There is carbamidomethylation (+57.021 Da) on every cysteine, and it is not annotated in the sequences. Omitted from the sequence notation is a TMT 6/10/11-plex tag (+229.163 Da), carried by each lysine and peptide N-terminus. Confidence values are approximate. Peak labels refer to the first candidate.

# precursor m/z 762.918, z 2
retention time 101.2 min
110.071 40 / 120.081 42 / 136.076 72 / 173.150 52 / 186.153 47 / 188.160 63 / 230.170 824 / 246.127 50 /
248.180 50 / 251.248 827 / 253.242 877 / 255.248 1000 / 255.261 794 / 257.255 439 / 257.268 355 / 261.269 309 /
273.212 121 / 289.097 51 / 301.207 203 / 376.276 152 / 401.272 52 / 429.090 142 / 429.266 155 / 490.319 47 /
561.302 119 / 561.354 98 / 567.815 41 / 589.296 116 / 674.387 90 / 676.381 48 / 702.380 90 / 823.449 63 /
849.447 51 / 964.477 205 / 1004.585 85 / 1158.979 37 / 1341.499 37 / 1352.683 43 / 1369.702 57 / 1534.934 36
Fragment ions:
  376.276 y_1 +K
  490.319 y_2 +N
  561.354 y_3 +A
  676.381 y_4 +D
  823.449 y_5 +F
  301.207 b_1 +A
  429.266 b_2 +Q
  589.296 b_3 +C
  702.380 b_4 +L
  849.447 b_5 +F
  964.477 b_6 +D
  273.212 a_1
  401.272 a_2
  561.302 a_3
  674.387 a_4
  120.081 imm F
  230.170 intact tag
Candidates, best first:
#1 AQCLFDANK [99%]
Modified residues: only the fixed ones; Elemental formula: C61[13C]8H111N15[15N]2O19S; Explained intensity: 31%; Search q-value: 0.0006; Stretches of unproven order: none

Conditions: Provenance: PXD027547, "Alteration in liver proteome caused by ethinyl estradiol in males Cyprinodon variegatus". Derived from Cyprinodon variegatus. Recorded for this sample: run type: fraction series; material: liver; sex: male; TMT mix: 5 ethinyl estradiol 100 ng/L pools and 5 solvent control (DMSO) pools; time: 7 days exposure. The protease here was trypsin. The data come from LTQ Orbitrap Elite.